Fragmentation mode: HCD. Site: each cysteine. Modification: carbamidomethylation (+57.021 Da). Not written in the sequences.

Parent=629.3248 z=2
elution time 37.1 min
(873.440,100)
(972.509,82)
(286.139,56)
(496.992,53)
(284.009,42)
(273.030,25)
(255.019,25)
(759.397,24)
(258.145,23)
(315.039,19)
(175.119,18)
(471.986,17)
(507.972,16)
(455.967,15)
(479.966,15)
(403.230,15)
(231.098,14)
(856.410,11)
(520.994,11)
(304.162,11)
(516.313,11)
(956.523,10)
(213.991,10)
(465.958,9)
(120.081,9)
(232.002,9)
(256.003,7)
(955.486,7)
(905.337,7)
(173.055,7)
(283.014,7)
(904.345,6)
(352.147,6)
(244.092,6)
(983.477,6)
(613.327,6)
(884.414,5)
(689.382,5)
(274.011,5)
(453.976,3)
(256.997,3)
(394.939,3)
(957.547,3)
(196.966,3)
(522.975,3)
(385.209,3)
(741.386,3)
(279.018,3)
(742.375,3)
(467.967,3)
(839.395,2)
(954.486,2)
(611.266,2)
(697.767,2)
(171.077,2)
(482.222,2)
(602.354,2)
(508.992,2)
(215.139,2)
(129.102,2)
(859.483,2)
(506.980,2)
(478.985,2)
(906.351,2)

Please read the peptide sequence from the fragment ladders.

Precursor m/z 629.3248 at 2+ works out to 1256.635 Da neutral mass.

Stepping through the y ions from the C-terminus, beginning from water plus a proton (19.018):
y1 175.119: +156.101 = R
y2 304.162: +129.043 = E
y3 403.230: +99.068 = V
y4 516.313: +113.083 = L/I
y6 759.397: +243.084 = tentatively D + Q, or E + N, or G + W, order unknown
y7 873.440: +114.043 = N
y8 972.509: +99.069 = V
How far from the last y ion to MH+? 285.13 = tentatively E + R, or V + W, order unknown

b series, reading in from the N-terminus, initial value a proton (1.007):
b2 173.055: +172.048 = tentatively D + G, order unknown
b3 286.139: +113.084 = L/I
b4 385.209: +99.070 = V
b? 954.486: +569.277 = residues left unassigned
(MH+ - H2O) less the final b ion: 285.15 = tentatively E + R, or V + W, order unknown

Combined: (172.048 Da)LVN(243.084 Da)LVER. These steps give only the mass of each gap. I and L are not distinguished.

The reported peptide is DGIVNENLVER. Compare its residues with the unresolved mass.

DG accounts for the 172.048 gap (calc. 172.048).
EN accounts for the 243.084 gap (calc. 243.086).
Its calculated mass is 1256.636 Da, and the precursor gives 1256.635.

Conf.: 99%
Fragment ions:
  173.055 b2
  175.119 y1
  244.092 int(NE)
  258.145 a3
  286.139 b3
  304.162 y2
  385.209 b4
  403.230 y3
  482.222 b5-NH3
  516.313 y4
  611.266 b6-NH3
  613.327 y5-NH3
  741.386 y6-H2O
  742.375 y6-NH3
  759.397 y6
  856.410 y7-NH3
  873.440 y7
  954.486 b9
  955.486 y8-NH3
  972.509 y8